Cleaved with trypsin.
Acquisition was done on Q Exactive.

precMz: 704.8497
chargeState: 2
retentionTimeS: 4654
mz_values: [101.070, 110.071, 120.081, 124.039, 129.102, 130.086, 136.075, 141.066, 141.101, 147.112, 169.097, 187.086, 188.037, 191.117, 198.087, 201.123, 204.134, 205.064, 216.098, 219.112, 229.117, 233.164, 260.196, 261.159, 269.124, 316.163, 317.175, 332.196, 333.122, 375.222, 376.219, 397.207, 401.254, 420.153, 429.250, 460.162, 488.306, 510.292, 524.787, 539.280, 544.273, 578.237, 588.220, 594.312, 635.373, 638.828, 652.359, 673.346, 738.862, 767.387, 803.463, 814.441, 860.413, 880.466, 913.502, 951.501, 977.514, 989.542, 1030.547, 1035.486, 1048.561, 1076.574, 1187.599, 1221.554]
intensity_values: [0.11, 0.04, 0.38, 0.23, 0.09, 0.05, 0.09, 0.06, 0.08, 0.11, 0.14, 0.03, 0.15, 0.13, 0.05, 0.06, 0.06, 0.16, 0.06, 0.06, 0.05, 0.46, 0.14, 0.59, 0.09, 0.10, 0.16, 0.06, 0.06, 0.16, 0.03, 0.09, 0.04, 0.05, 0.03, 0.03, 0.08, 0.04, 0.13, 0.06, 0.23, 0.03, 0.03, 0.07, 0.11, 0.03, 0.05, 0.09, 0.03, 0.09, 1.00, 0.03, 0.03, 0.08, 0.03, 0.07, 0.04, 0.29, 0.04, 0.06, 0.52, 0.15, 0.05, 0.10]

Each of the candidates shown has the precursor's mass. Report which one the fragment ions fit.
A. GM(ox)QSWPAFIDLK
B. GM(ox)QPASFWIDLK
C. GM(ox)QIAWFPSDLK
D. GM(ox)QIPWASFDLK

A

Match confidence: 0.99
Annotated peaks:
- y7, 803.463
- immonium F, 120.081
- y8, 989.542
- int. PAFID, 544.273
- b2, 205.064
- y3, 375.222
- y9, 1076.574
- y2, 260.196
- y1, 147.112
- immonium Q, 101.070
- y5, 635.373
- int. PAF, 316.163
- y1-H2O, 129.102
- b3-CH4SO, 269.124
- y4, 488.306
- y10-NH3++, 594.312
- b2-CH4SO, 141.066
- int. AFI, 332.196
- b3, 333.122
- y1-NH3, 130.086
- y10-NH3, 1187.599
- b4, 420.153
- b5-H2O, 588.220
- int. PAFI, 429.250